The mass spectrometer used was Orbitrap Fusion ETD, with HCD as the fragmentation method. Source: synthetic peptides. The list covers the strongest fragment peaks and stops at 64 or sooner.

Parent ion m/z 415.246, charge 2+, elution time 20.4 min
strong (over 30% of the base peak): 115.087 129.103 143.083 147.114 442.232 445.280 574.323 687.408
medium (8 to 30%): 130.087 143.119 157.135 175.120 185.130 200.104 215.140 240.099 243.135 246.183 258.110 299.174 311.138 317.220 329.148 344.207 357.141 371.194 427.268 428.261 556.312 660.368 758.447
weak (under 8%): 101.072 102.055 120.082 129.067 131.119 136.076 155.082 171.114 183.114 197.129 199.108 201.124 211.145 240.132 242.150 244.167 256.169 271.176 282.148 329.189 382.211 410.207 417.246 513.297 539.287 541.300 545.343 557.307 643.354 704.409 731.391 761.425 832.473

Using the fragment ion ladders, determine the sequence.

At charge 2+, a precursor m/z of 415.246 gives a neutral mass of 828.477 Da.

y series, read from the C-terminus, beginning at water plus a proton (19.018):
y1 147.114: +128.096 = K
y2 246.183: +99.069 = V
y3 317.220: +71.037 = A
y4 445.280: +128.060 = Q
y5 574.323: +129.043 = E
y6 687.408: +113.085 = L/I
y7 758.447: +71.039 = A
Gap from the last y ion to MH+: 71.04 = A

Here is the b series, read from the N-terminus and starting from a proton (1.007):
b2 143.083: +142.076 = a mass that would fit A + A
b3 256.169: +113.086 = L/I

It matches AALEQAVK, which is 828.471 Da by calculation. The ladders do not distinguish L from I.

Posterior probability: 0.99
Fragment annotation: [(101.072, "immonium Q"), (102.055, "immonium E"), (115.087, "a2"), (129.103, "y1-H2O"), (130.087, "y1-NH3"), (143.083, "b2"), (143.119, "internal AV-CO"), (147.114, "y1"), (157.135, "internal AL-CO"), (171.114, "internal AV"), (185.130, "internal AL"), (200.104, "internal QA"), (215.140, "internal LE-CO"), (240.099, "internal EQ-H2O"), (243.135, "internal LE"), (246.183, "y2"), (256.169, "b3"), (258.110, "internal EQ"), (299.174, "internal QAV"), (311.138, "internal EQA-H2O"), (317.220, "y3"), (329.148, "internal EQA"), (344.207, "y6++"), (371.194, "internal LEQ"), (427.268, "y4-H2O"), (442.232, "internal ALEQ"), (445.280, "y4"), (556.312, "y5-H2O"), (557.307, "y5-H2O iso1"), (574.323, "y5"), (687.408, "y6"), (758.447, "y7")]